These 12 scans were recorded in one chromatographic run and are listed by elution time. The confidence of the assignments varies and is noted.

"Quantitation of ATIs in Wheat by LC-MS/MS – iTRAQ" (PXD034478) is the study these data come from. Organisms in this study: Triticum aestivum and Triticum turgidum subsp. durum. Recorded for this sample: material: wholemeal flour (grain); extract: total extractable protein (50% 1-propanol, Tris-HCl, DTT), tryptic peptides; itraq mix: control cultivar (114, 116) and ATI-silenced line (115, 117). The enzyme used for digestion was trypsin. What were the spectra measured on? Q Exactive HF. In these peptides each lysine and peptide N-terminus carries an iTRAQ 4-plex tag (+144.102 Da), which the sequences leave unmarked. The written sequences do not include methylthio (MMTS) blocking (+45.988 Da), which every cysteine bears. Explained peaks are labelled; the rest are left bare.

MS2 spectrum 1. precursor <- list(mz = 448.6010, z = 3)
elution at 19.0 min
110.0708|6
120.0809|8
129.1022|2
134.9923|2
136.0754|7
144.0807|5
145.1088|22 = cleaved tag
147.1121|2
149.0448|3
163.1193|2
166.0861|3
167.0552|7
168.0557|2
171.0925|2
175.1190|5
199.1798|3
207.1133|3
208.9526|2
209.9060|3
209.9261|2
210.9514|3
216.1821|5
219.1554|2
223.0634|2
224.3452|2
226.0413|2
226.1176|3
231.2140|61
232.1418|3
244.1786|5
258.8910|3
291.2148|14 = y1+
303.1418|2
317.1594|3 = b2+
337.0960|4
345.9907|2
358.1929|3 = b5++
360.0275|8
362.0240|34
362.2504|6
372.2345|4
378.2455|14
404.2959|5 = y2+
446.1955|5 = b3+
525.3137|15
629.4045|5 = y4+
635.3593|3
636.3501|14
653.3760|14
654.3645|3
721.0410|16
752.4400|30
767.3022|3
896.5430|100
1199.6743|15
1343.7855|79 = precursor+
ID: GDELRPQLK 0.75

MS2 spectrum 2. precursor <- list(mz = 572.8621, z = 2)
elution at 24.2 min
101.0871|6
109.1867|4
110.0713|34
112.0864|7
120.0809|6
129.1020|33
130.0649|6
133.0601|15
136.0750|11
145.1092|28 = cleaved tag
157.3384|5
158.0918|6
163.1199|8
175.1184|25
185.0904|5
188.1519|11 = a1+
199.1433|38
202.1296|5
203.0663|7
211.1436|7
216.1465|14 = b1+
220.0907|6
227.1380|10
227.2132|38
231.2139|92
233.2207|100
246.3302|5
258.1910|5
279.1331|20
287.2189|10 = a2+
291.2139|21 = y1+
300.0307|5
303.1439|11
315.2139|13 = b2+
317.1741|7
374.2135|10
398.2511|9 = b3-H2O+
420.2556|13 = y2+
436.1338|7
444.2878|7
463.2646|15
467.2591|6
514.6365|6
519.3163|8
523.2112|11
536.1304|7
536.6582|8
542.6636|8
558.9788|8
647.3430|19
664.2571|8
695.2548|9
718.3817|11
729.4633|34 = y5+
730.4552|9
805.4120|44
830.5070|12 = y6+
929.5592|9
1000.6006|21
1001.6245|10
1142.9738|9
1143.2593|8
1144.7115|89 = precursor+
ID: AVTPLVEK 0.90
Matched intensity: 24% | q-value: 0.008

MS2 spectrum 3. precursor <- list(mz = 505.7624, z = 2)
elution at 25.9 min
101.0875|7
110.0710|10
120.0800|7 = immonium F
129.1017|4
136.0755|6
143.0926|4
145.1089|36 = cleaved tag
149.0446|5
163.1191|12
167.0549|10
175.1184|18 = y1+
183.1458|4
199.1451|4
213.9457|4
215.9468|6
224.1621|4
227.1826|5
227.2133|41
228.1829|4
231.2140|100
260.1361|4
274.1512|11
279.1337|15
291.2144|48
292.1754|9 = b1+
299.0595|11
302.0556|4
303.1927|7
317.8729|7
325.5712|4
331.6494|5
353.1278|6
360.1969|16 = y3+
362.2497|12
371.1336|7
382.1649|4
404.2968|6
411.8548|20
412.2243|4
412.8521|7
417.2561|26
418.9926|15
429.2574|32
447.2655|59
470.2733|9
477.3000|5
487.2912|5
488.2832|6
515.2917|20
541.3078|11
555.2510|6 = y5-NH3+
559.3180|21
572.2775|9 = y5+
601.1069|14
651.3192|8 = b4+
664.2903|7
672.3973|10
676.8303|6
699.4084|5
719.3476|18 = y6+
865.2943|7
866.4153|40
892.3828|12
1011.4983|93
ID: FFPDGQR 0.35

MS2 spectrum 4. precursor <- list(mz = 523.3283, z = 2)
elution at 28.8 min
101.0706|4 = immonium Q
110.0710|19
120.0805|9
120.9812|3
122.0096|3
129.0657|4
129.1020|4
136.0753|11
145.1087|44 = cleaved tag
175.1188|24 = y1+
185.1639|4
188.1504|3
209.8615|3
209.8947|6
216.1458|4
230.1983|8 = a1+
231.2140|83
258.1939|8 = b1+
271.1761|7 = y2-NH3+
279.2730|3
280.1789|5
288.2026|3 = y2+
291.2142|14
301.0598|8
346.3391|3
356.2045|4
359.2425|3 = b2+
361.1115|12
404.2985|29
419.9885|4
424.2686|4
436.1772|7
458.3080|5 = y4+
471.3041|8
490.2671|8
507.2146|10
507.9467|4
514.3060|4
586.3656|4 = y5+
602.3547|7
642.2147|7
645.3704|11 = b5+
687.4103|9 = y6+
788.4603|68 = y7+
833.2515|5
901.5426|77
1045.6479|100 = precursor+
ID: ITTQGLIR 0.95
Matched intensity: 44% | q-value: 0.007

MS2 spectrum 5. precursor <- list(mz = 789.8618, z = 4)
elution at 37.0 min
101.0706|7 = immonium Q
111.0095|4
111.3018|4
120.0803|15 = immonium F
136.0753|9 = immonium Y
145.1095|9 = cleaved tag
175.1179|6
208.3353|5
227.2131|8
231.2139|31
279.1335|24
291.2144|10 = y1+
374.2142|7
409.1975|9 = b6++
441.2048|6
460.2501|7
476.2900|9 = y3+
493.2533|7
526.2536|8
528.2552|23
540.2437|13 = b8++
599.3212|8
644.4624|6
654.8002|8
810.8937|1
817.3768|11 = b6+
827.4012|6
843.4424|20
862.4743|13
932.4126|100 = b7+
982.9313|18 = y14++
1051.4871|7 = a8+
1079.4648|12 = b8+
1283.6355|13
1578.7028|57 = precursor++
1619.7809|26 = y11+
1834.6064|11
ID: RSEGQDDFLDDDFSKDEDDYANK 0.90
Matched intensity: 58% | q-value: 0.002

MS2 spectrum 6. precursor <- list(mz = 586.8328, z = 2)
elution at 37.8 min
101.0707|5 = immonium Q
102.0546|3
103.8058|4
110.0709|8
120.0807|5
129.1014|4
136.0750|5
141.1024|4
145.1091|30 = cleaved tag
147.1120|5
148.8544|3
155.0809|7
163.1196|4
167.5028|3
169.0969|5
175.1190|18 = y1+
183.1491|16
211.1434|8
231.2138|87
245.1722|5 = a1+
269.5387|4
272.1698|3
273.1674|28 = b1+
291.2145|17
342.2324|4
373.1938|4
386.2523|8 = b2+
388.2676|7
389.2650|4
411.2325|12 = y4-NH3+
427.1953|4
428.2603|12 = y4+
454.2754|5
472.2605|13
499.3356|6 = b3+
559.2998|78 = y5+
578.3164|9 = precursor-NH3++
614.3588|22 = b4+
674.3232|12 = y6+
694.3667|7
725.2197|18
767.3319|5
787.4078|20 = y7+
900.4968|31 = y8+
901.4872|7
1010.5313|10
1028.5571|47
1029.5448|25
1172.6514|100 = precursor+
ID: QILDMPGVR 0.90
Matched intensity: 53% | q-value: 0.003

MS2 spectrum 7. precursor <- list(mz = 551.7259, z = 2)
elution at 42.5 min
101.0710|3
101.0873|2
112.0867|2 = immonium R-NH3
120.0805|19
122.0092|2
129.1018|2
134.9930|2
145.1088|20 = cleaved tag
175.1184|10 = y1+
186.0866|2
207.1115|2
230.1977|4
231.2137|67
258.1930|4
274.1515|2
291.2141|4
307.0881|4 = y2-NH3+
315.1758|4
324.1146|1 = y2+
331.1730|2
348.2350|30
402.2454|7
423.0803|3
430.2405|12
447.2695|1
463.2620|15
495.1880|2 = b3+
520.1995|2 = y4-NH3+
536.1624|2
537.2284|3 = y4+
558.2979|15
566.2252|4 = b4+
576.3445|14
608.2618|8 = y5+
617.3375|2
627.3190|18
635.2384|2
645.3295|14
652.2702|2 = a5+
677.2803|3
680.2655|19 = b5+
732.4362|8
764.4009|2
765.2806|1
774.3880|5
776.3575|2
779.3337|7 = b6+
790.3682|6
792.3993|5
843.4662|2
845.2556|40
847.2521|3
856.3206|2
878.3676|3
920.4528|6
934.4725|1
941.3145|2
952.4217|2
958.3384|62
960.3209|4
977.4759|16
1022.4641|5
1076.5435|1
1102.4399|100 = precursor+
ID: SNCANVCR 0.55
Looks chimeric with: EGVQSFQGVLDGK/3 at m/z 551.30, with 291.2141 y1+; 331.1730 b2+; 348.2350 y2+; 430.2405 b3+; 463.2620 y3+; 732.4362 y6+; 792.3993 b6+

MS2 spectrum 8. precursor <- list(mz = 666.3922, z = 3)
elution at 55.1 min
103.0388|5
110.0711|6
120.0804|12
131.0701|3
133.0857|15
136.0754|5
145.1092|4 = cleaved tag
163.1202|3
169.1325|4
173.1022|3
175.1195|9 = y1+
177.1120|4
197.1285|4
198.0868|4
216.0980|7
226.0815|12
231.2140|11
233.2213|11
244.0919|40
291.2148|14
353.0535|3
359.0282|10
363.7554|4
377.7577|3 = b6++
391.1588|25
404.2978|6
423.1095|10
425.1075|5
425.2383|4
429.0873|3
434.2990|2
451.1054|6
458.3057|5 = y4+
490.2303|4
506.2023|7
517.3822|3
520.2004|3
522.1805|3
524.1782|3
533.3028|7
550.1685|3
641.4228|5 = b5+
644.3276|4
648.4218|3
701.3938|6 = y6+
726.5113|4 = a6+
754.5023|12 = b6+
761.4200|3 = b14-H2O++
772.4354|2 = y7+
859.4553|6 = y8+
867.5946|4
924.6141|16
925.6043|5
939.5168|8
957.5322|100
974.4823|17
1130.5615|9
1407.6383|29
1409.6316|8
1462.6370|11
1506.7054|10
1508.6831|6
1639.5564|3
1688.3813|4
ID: RLVAGLVGVESAQDAVIR 0.80

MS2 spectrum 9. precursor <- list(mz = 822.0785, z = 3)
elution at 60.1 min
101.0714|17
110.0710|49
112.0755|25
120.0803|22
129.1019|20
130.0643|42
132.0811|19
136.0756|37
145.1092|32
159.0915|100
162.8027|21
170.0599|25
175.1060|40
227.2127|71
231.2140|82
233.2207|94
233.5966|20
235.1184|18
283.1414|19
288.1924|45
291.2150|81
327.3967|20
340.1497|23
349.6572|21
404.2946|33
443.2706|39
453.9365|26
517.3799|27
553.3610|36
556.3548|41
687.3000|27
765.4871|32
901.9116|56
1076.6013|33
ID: no reliable match

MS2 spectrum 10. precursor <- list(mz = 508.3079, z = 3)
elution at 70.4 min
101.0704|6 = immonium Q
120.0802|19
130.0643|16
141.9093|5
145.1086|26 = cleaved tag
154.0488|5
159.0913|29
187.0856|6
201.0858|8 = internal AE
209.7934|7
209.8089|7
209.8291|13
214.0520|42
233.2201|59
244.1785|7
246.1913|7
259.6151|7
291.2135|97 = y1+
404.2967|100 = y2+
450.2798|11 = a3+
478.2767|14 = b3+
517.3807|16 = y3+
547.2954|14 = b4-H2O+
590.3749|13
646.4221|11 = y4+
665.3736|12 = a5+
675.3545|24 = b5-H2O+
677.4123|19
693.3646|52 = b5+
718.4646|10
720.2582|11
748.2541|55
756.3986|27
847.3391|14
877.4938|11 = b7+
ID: GLYSQLAEILK 0.95
Matched intensity: 51% | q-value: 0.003

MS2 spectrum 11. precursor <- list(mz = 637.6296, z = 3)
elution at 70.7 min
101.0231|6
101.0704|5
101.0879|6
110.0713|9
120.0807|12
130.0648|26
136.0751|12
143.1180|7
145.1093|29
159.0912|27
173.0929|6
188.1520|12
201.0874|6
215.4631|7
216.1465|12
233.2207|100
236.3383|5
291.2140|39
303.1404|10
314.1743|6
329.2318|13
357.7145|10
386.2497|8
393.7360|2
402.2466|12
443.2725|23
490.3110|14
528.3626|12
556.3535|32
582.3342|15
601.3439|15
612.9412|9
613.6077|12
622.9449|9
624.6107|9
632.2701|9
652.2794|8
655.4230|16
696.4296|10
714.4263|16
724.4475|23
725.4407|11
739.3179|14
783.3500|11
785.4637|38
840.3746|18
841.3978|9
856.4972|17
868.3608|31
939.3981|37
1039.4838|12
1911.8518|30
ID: unknown

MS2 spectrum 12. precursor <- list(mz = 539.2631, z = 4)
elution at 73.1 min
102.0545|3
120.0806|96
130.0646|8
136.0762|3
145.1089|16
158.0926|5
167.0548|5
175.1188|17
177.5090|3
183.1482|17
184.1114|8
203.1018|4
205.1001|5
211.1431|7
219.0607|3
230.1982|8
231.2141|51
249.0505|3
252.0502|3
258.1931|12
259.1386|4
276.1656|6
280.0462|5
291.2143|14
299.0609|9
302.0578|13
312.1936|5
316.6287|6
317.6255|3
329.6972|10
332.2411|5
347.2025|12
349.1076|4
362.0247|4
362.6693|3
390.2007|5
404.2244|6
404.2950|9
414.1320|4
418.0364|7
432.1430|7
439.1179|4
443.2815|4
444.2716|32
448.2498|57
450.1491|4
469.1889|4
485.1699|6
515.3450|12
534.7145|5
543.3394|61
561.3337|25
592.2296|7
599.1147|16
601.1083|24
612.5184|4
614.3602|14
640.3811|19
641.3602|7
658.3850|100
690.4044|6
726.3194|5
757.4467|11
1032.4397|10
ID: unidentified